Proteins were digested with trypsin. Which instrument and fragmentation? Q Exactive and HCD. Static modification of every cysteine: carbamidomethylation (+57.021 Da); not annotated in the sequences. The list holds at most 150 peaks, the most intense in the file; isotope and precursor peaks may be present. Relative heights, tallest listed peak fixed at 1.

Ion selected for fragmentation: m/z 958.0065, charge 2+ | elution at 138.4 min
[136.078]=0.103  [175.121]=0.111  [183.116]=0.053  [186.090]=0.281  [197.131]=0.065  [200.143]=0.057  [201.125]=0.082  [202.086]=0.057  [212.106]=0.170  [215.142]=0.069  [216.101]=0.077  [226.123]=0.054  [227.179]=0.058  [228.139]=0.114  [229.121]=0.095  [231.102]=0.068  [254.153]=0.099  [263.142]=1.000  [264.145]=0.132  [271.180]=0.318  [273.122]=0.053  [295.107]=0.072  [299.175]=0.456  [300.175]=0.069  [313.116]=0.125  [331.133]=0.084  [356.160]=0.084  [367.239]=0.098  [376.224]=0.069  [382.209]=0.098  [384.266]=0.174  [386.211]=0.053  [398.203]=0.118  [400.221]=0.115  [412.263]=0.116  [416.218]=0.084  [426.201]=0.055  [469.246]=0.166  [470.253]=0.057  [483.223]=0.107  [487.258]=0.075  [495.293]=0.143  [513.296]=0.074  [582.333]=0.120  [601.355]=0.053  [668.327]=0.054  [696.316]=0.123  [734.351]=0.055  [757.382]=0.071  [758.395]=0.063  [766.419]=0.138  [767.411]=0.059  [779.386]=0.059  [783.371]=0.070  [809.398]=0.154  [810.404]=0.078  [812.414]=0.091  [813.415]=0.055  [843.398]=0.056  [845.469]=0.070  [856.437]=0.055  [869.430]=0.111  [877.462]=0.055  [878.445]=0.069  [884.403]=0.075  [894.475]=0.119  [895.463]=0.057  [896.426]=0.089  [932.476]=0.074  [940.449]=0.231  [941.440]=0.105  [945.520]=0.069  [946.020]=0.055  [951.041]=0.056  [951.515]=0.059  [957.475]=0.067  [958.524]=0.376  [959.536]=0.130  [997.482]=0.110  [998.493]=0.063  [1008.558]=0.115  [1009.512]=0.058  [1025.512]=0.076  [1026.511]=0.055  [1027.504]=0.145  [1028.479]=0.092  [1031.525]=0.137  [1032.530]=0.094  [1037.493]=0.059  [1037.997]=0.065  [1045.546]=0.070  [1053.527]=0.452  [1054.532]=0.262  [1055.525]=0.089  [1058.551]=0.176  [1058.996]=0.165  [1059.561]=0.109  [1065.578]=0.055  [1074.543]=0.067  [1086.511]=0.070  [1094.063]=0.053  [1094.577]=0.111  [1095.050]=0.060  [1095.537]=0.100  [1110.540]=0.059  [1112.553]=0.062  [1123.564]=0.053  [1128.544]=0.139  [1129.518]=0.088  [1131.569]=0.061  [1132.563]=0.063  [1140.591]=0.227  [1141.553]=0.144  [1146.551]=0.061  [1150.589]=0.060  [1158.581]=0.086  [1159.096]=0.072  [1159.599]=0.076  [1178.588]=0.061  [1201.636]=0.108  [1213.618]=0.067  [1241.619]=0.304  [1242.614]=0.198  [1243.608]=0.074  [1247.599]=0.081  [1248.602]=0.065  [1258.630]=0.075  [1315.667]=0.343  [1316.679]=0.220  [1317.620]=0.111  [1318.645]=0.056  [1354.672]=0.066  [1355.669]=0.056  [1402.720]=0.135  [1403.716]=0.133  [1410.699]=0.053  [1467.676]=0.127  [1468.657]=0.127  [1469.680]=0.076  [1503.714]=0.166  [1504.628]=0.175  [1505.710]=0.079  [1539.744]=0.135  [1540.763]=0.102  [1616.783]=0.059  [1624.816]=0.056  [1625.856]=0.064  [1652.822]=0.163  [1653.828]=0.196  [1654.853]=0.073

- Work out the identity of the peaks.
  263.142: y2, 299.175: b4, 1315.667: y12, 186.090: b3, 1140.591: b13-18, 1316.679: y12 13C, 1653.828: b17 13C, 1503.714: y14, 1652.822: b17, 495.293: b6-18, 766.419: b9-18, 1539.744: b16, 264.145: y2 13C, 582.333: b7-18, 412.263: b5, 136.078: imm. Y, 1158.581: b13, 513.296: b6, 300.175: b4 13C, 376.224: y3, 1074.543: y9, 1132.563: y10 13C, 1131.569: y10, 1616.783: y15, 856.437: y16-18^2+

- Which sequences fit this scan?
  GGALLTSPSGPGYHIMLPF [near certain, 99%]

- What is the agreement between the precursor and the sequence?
  Since the calculated m/z is 957.9928, the error works out to +14.3 ppm.

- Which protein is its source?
  Erlin-1 (ERLIN1, O75477), residues 39 to 57.

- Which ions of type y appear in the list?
  y2, y3, y9, y10, y12, y14 and y15.